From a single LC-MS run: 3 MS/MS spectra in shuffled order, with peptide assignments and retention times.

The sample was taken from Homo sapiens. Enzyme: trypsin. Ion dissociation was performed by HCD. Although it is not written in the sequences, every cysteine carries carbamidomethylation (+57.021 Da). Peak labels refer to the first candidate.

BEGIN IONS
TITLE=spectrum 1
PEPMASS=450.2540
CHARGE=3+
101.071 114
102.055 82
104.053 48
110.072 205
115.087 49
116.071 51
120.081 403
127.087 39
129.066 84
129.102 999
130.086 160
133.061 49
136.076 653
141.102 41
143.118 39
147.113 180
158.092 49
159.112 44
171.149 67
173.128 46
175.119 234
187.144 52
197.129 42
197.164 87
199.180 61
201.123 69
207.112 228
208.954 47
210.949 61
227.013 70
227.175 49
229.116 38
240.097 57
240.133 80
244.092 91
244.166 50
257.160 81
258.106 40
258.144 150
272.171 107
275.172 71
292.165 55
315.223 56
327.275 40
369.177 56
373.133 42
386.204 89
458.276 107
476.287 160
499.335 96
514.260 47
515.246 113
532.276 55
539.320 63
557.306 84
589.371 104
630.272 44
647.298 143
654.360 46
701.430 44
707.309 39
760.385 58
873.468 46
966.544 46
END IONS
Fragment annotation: 147.11 -> y1; 275.17 -> y2; 532.28 -> y4; 647.30 -> y5; 760.39 -> y6; 873.47 -> y7; 476.29 -> b4; 589.37 -> b5; 129.10 -> y1-H2O; 130.09 -> y1-NH3; 257.16 -> y2-H2O; 258.14 -> y2-NH3; 386.20 -> y3-H2O; 514.26 -> y4-H2O; 515.25 -> y4-NH3; 630.27 -> y5-NH3; 458.28 -> b4-H2O; 207.11 -> a2; 373.13 -> int(DQE); 101.07 -> imm(Q); 102.06 -> imm(E); 136.08 -> imm(Y)
Plausible peptides:
* AYKLLLDQEQK	very high, 99%
Elution time: 39.2 minutes

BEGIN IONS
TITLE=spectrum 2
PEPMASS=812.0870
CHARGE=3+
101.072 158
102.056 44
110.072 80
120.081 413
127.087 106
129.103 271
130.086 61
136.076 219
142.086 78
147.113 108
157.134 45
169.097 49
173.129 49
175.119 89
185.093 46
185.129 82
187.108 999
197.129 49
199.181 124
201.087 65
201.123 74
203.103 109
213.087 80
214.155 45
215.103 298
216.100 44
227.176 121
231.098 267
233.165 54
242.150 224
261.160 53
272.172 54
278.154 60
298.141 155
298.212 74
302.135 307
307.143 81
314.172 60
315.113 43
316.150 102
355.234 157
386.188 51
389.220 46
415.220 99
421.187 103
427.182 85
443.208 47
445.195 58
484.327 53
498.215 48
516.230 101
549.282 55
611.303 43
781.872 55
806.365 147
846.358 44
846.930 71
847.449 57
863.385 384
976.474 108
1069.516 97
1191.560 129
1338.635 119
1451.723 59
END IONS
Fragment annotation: 147.11 -> y1; 307.14 -> y2; 421.19 -> y3; 549.28 -> y4; 806.37 -> y6; 863.39 -> y7; 976.47 -> y8; 1191.56 -> y10; 1338.64 -> y11; 1451.72 -> y12; 846.93 -> y14²⁺; 215.10 -> b2; 316.15 -> b3; 445.20 -> b4; 516.23 -> b5; 129.10 -> y1-H2O; 130.09 -> y1-NH3; 846.36 -> y7-NH3; 781.87 -> y13-NH3²⁺; 298.14 -> b3-H2O; 427.18 -> b4-H2O; 498.22 -> b5-H2O; 611.30 -> b6-H2O; 187.11 -> a2; 157.13 -> int(AL-CO); 173.13 -> int(VT-CO); 185.13 -> int(AL); 199.18 -> int(LI-CO); 201.09 -> int(EA); 201.12 -> int(VT); 203.10 -> int(TE-CO); 213.09 -> int(TE-H2O); 214.16 -> int(LQ-CO); 216.10 -> int(SQ); 227.18 -> int(LI); 231.10 -> int(TE); 233.17 -> int(LF-CO); 242.15 -> int(LQ); 261.16 -> int(LF); 298.21 -> int(ALI); 302.14 -> int(TEA); 314.17 -> int(EAL); 315.11 -> int(GPC); 355.23 -> int(ILQ); 386.19 -> int(PCK); 389.22 -> int(QLF); 415.22 -> int(TEAL); 443.21 -> int(GPCK); 101.07 -> imm(Q); 102.06 -> imm(E); 120.08 -> imm(F)
Plausible peptides:
* DVTEALILQLFSQIGPCKNCK	very high, 99%
Elution time: 233.5 minutes

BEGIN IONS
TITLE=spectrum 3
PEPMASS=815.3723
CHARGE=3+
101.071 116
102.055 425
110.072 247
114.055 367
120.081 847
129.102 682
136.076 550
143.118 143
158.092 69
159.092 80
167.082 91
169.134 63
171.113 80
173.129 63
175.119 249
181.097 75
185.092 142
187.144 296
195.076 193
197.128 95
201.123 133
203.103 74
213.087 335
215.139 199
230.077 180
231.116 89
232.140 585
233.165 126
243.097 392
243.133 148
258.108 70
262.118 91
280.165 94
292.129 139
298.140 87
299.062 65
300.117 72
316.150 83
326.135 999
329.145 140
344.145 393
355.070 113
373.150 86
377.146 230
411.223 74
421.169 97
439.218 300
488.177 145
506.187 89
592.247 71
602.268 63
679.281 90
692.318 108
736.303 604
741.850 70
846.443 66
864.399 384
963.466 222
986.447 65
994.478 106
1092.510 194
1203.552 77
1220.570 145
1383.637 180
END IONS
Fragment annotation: 175.12 -> y1; 232.14 -> y2; 592.25 -> y5; 679.28 -> y6; 736.30 -> y7; 864.40 -> y8; 963.47 -> y9; 1092.51 -> y10; 1220.57 -> y11; 1383.64 -> y12; 692.32 -> y12²⁺; 741.85 -> y13²⁺; 114.06 -> b1; 243.10 -> b2; 344.15 -> b3; 158.09 -> y1-NH3; 1203.55 -> y11-NH3; 602.27 -> y11-NH3²⁺; 326.14 -> b3-H2O; 439.22 -> b4-H2O; 316.15 -> a3; 187.14 -> int(TL-CO); 197.13 -> int(TL-H2O); 215.14 -> int(TL); 230.08 -> int(ND); 243.13 -> int(LE); 258.11 -> int(QE); 262.12 -> int(FN); 292.13 -> int(YQ); 329.15 -> int(NDV); 377.15 -> int(FND); 421.17 -> int(YQE); 506.19 -> int(EFND); 101.07 -> imm(Q); 102.06 -> imm(E); 120.08 -> imm(F); 136.08 -> imm(Y)
Plausible peptides:
* [+42.0106]-AETLEFNDVYQEVKGSMNDGR	very high, 99%
Elution time: 206.4 minutes